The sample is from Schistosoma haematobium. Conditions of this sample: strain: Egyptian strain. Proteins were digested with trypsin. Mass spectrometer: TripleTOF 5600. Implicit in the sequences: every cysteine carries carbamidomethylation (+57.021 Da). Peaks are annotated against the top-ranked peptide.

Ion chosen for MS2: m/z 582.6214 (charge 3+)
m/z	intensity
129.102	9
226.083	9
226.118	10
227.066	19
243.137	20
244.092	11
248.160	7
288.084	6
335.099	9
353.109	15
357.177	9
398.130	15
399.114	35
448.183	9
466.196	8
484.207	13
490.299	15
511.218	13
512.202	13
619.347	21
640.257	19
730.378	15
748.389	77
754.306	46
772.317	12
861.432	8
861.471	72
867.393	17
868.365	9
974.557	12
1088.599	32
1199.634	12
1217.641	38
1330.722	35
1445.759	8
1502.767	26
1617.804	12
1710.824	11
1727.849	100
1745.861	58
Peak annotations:
- 248.16: y2
- 490.30: y4
- 619.35: y5
- 748.39: y6
- 861.47: y7
- 974.56: y8
- 1088.60: y9
- 1217.64: y10
- 1330.72: y11
- 1445.76: y12
- 1502.77: y13
- 1617.80: y14
- 244.09: b2
- 772.32: b7
- 129.10: y1-H2O
- 730.38: y6-H2O
- 1199.63: y10-H2O
- 226.08: b2-H2O
- 227.07: b2-NH3
- 398.13: b4-H2O
- 399.11: b4-NH3
- 511.22: b5-H2O
- 512.20: b5-NH3
- 640.26: b6-H2O
- 754.31: b7-H2O
- 867.39: b8-H2O
- 868.37: b8-NH3
- 1745.86: parent
- 243.14: int(LE)
- 288.08: int(DGD)
- 357.18: int(LEN)
Proposed peptide: QDGDLENLLEENKTK - high, 99%
Modifications: none
Chemical formula: C72H120N20O30
Calculated monoisotopic mass: 1744.8479 Da
Explained intensity: 79%
Protein: Thioredoxin (TRX-2_3, A0A095A2M4)
Protein positions: 9-23
Precursor neutral mass: 1744.842 Da